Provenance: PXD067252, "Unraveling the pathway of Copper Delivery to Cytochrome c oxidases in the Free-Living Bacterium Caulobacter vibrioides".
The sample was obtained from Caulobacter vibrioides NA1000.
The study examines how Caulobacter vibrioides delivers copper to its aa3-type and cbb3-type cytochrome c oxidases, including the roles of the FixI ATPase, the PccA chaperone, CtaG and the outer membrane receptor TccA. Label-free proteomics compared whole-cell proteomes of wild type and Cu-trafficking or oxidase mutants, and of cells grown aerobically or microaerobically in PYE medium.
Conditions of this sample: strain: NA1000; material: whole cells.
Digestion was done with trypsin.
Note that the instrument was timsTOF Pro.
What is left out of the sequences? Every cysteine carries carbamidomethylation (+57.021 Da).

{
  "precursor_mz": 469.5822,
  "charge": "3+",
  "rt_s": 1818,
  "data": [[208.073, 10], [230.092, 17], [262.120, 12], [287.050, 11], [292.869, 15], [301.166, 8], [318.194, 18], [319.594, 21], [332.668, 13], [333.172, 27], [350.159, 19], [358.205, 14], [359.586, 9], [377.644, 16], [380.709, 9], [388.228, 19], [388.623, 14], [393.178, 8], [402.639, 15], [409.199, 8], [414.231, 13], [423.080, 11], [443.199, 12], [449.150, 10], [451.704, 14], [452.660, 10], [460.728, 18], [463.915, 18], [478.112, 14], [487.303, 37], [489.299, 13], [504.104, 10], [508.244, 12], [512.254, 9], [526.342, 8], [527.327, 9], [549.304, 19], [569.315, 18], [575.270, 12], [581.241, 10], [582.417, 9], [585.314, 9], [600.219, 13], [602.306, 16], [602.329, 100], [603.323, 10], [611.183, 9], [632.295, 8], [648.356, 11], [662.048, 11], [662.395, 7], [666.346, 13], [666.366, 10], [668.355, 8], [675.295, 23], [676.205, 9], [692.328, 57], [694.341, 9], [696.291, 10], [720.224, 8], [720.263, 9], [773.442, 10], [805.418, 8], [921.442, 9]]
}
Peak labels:
- y_7^2, 358.205
- y_4, 388.228
- b_3, 409.199
- b_7^2, 460.728
- p-17^3, 463.915
- y_5, 487.303
- int PWLD, 512.254
- y_10-17^2, 569.315
- y_6-17, 585.314
- y_6, 602.329
- b_5-17, 675.295
- b_5, 692.328
- b_6, 805.418
Rank 1: DHRPWLDVAAAR
Chance of being right: 90%
Modifications: none
Chemical formula: C62H95N21O17
Calculated monoisotopic mass: 1405.7215 Da
Explained intensity: 36%
Backbone bonds with an ion: 5 of 11
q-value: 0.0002
Source protein: Tetratricopeptide repeat family protein (CCNA_00141, A0A0H3C4K3)
Position in protein: 221-232
Protein's organism: Caulobacter vibrioides
Measured neutral mass: 1405.725 Da